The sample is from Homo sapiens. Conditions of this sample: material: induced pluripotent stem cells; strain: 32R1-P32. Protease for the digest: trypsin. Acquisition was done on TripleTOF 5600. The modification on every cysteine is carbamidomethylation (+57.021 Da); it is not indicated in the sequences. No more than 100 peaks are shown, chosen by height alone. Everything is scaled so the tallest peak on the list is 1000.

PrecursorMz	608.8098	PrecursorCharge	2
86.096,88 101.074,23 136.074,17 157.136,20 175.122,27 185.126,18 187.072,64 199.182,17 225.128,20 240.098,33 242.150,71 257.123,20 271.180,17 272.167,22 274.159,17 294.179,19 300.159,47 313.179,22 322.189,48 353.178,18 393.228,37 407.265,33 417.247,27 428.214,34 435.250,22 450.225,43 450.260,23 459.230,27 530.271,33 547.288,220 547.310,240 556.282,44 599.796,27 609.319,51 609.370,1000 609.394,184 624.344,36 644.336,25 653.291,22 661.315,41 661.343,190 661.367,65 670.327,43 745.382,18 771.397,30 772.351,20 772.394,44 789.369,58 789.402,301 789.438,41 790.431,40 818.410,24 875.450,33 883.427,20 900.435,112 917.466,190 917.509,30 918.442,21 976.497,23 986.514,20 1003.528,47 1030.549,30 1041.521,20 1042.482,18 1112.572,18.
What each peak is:
* 175.122 = y1
* 322.189 = y2
* 393.228 = y3
* 547.288 = y5
* 274.159 = y5^2+
* 661.343 = y6
* 789.402 = y7
* 917.466 = y8
* 459.230 = y8^2+
* 1030.549 = y9
* 187.072 = b2
* 300.159 = b3
* 428.214 = b4
* 556.282 = b5
* 670.327 = b6
* 1042.482 = b10
* 530.271 = y5-NH3
* 900.435 = y8-NH3
* 653.291 = b6-NH3
* 599.796 = p-H2O^2+
* 242.150 = int LQ
* 86.096 = imm. L/I
Suggested sequence: DALQQNPGAFR
Probability correct: 0.99
Chemical formula: C52H81N17O17
Monoisotopic mass: 1215.5996 Da
Matched intensity: 40%
Bonds covered: 8 of 10
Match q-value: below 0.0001
Measured neutral mass: 1215.605 Da
Order taken from the database: D1-A2, P7-G8